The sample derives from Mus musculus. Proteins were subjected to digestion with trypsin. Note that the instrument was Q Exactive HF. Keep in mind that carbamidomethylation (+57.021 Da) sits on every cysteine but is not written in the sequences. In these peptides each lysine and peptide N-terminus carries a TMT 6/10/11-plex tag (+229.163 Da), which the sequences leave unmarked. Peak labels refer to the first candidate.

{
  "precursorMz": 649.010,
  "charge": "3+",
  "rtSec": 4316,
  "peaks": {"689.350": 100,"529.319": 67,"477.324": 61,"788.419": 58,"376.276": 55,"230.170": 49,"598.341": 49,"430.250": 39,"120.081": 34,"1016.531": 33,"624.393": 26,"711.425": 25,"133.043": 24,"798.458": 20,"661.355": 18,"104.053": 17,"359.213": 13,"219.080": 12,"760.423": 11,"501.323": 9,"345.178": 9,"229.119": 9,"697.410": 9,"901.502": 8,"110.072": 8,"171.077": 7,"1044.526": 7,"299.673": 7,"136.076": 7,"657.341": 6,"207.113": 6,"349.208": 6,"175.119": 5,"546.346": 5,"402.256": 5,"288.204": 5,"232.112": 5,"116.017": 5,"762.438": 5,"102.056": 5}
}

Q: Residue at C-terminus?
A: Lysine [K].

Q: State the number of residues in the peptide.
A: 13 residues.

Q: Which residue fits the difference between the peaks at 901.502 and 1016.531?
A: The peaks are 115.029 apart, matching aspartate (D) with residue mass 115.027.

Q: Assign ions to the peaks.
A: 376.276 [y1 +K], 477.324 [y2 +T], 624.393 [y3 +F], 711.425 [y4 +S], 798.458 [y5 +S], 1044.526 [y7 +DM], 359.213 [b1 +E], 430.250 [b2 +A], 529.319 [b3 +V], 689.350 [b4 +C], 788.419 [b5 +V], 901.502 [b6 +I], 1016.531 [b7 +D], 402.256 [a2], 501.323 [a3], 661.355 [a4], 760.423 [a5], 219.080 [MS internal], 229.119 [ID internal], 102.056 [imm(E)], 104.053 [imm(M)], 120.081 [imm(F)], 133.043 [imm(C(cam))], 230.170 [tag ion]

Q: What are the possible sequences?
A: EAVCVIDMSSFTK [90%]

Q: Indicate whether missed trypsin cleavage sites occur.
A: None present.

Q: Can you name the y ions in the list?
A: y1, y2, y3, y4, y5 and y7.

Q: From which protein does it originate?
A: Pyruvate dehydrogenase phosphatase regulatory subunit, mitochondrial (Pdpr, Q7TSQ8), residues 518 to 530.